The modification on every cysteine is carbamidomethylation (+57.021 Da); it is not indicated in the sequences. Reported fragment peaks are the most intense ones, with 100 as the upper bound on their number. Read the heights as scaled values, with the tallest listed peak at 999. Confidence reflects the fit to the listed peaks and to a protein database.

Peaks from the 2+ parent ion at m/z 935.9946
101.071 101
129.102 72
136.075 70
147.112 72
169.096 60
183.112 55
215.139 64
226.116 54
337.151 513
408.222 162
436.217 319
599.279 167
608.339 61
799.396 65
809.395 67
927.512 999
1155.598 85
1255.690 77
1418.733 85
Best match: no peptide assigned
Measured neutral mass: 1869.975 Da

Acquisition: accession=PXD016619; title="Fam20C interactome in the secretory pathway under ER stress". The sample was sourced from Homo sapiens. The sample: strain: HepG2; material: cells; genotype: FLAG-tagged Fam20C overexpression; extract: anti-FLAG immunoprecipitation, in-gel digest. Enzymatic digestion was performed using trypsin. Mass spectrometer: Q Exactive. Fragmentation method: HCD.